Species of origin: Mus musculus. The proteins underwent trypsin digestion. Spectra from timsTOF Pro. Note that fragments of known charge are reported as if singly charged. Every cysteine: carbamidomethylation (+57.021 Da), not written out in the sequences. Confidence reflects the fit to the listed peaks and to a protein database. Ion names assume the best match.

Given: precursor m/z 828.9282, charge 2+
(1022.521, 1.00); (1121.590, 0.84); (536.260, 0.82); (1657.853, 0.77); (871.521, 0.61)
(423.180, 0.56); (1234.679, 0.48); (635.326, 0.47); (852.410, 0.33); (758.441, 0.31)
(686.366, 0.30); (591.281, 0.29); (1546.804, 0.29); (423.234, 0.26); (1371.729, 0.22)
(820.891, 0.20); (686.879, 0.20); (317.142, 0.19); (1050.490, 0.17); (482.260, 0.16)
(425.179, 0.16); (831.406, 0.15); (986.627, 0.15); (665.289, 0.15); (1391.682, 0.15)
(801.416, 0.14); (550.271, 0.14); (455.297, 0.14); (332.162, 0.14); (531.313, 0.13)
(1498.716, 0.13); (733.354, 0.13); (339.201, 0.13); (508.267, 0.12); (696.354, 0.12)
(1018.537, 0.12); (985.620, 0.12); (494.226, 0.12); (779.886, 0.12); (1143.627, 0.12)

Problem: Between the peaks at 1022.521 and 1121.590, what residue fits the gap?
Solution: A gap of 99.069 fits valine (V), residue mass 99.068.

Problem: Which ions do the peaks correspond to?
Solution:
ion	m/z
y3	423.234
y7	852.410
y9	1022.521
y10	1121.590
y11	1234.679
y12	1371.729
y12++	686.366
b3	423.180
b4	536.260
b5	635.326
b9	1018.537
b13-NH3++	733.354
a4	508.267

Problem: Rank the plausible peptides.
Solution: (+26)-VCHLVGINVTDFTR (prob. 0.85)

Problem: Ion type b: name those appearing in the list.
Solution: b3, b4, b5 and b9.